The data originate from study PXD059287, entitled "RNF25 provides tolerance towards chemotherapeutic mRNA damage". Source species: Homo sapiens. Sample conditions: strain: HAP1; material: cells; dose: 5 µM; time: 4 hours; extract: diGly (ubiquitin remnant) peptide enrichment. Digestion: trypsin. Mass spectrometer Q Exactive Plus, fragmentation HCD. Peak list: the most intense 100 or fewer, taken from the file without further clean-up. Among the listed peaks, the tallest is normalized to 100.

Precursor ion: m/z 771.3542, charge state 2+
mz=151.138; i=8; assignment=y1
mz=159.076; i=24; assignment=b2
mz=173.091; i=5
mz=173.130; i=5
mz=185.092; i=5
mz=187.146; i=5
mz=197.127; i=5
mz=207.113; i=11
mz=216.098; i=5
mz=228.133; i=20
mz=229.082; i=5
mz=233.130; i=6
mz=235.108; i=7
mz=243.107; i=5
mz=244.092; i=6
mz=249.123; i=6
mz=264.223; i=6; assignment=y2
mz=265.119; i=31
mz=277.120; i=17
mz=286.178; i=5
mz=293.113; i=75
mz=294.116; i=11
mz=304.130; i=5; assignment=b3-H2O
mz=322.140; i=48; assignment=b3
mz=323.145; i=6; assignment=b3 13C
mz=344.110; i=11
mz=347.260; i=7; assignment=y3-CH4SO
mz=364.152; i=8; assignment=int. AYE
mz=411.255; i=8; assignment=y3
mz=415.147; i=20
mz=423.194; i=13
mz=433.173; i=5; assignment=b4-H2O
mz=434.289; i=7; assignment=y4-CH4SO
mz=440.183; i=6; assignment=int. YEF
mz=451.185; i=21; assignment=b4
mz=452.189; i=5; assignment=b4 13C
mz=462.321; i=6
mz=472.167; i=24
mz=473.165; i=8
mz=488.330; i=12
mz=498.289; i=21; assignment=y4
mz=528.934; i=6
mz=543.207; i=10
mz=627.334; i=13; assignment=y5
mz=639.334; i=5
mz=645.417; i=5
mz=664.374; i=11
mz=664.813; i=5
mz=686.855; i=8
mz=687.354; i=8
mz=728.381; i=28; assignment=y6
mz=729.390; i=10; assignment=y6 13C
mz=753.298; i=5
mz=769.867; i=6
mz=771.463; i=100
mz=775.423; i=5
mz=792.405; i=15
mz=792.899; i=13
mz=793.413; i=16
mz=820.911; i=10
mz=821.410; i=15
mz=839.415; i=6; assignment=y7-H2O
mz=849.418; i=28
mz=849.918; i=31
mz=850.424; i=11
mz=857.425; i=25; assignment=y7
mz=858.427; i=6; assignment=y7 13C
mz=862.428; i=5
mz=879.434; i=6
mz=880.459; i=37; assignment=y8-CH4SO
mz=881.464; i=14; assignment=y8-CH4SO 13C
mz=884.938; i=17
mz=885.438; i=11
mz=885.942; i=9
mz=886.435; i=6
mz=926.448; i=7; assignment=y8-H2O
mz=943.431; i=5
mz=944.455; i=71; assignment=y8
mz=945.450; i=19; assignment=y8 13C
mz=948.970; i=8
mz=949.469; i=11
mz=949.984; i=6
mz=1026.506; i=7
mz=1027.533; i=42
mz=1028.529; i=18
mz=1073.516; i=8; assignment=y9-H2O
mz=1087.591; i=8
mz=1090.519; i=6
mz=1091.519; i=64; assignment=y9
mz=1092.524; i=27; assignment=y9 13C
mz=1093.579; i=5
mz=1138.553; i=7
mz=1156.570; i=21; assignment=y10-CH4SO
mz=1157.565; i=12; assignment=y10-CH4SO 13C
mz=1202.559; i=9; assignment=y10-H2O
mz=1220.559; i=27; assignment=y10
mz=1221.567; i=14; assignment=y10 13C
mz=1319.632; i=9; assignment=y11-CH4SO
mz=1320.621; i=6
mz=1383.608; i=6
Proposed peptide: SAYEFSETESM[Oxidation]LK[Label:2H(4)] (prob. 99%)
Modified residues: oxidation on M11 and a SILAC label on K13
Monoisotopic mass: 1540.6905 Da
Protein match: Leukotriene A-4 hydrolase (LTA4H, P09960)
Residues: 231-243
Species: Homo sapiens
Precursor neutral mass: 1540.694 Da
Order not fixed by the main ion series: S1-A2